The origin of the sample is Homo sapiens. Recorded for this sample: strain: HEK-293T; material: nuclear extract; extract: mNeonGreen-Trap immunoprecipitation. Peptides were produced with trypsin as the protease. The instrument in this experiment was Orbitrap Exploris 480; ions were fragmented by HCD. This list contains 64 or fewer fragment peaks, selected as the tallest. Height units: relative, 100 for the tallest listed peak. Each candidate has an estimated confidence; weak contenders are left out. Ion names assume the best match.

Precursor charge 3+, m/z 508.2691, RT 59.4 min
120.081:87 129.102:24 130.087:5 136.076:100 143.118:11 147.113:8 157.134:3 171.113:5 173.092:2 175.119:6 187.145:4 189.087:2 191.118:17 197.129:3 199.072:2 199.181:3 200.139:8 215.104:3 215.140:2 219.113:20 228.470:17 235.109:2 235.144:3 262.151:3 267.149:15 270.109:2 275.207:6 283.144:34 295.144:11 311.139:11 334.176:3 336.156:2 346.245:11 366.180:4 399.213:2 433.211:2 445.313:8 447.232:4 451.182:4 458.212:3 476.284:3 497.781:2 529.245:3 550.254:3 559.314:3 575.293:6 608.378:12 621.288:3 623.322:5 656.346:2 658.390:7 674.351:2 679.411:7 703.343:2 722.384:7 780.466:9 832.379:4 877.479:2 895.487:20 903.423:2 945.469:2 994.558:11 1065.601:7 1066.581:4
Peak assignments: y1 = 147.113; y2 = 275.207; y3 = 346.245; y4 = 445.313; y5 = 608.378; y6 = 679.411; y7 = 780.466; y8 = 895.487; y9 = 994.558; y9^2 = 497.781; y10 = 1065.601; b2 = 311.139; b3 = 458.212; b4 = 529.245; y1-H2O = 129.102; y1-NH3 = 130.087; y8-H2O = 877.479; a2 = 283.144; internal AV-CO = 143.118; internal AV = 171.113; internal TA = 173.092; internal FA-CO = 191.118; internal AK = 200.139; internal VD = 215.104; internal FA = 219.113; internal AY = 235.109; internal FF-CO = 267.149; internal FF = 295.144; internal AYV = 334.176; internal TAY = 336.156; internal FFA = 366.180; internal FAVD = 433.211; internal DTAY = 451.182; immonium F = 120.081; immonium Y = 136.076
Proposed sequence: YFFAVDTAYVAKK
How sure: near certain
PTMs: none; Elemental formula: C75H107N15O19; Monoisotopic mass: 1521.7868 Da; Intensity explained: 81%; Bonds covered: 11 of 12; Protein: Protein YIF1A (YIF1A, O95070); Taxon: Homo sapiens; Observed mass: 1521.785 Da